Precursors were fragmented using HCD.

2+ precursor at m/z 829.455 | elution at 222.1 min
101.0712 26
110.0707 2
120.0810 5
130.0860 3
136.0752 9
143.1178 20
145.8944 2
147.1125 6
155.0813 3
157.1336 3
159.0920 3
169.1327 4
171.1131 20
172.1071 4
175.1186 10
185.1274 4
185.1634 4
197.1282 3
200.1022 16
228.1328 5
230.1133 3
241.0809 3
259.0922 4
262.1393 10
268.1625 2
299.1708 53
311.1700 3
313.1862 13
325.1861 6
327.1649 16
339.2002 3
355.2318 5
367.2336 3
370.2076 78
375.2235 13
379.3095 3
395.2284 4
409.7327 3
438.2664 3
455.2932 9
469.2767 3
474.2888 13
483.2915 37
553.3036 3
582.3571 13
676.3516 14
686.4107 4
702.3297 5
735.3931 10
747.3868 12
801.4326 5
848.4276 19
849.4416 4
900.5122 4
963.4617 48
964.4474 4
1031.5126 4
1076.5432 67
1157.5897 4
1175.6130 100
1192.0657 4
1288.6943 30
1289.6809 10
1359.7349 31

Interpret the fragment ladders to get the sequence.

Given a precursor m/z of 829.455 and a charge of 2+, the neutral mass equals 1656.895 Da.

The y series goes from the C-terminus, and its starting value is water plus a proton (19.018):
y1 147.1125: +128.0947 = K
y2 262.1393: +115.0268 = D
y3 375.2235: +113.0842 = L/I
y4 474.2888: +99.0653 = V
y6 676.3516: +202.0628 = a gap that could be A + M, or D + S
y7 747.3868: +71.0352 = A
y8 848.4276: +101.0408 = T
y9 963.4617: +115.0341 = D
y10 1076.5432: +113.0815 = L/I
y11 1175.6130: +99.0698 = V
y12 1288.6943: +113.0813 = L/I
y13 1359.7349: +71.0406 = A
Gap between the last y ion and the whole peptide (MH+): 298.17 = residues not identified by this step

Take a proton (1.007) as the start and read the b series from the N-terminus:
b2 171.1131: +170.1058 = a gap that could be A + V, or G + L/I
b3 299.1708: +128.0577 = Q
b4 370.2076: +71.0368 = A
b5 483.2915: +113.0839 = L/I
b6 582.3571: +99.0656 = V

From these steps alone: <170.1058>QALVLDTA<202.0628>VLDK. I and L are not distinguished.

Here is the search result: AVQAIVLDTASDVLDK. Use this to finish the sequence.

- AV: calculated 170.106, observed 170.1058
- SD: calculated 202.059, observed 202.0628
The whole peptide comes to 1656.893 Da, against 1656.895 measured.

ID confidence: firm, 99%
Identified fragments:
m/z 1175.61: y11
m/z 370.21: b4
m/z 1076.54: y10
m/z 299.17: b3
m/z 963.46: y9
m/z 483.29: b5
m/z 1359.73: y13
m/z 1288.69: y12
m/z 101.07: immonium Q
m/z 143.12: a2
m/z 171.11: b2
m/z 848.43: y8
m/z 200.10: QA internal
m/z 676.35: y6
m/z 474.29: y4
m/z 375.22: y3
m/z 582.36: b6
m/z 313.19: QAI internal
m/z 747.39: y7
m/z 735.39: y14-H2O²⁺
m/z 262.14: y2
m/z 455.29: a5
m/z 147.11: y1
m/z 228.13: VQ internal
m/z 172.11: QA-CO internal
m/z 185.13: AI internal
m/z 130.09: y1-NH3
m/z 157.13: AI-CO internal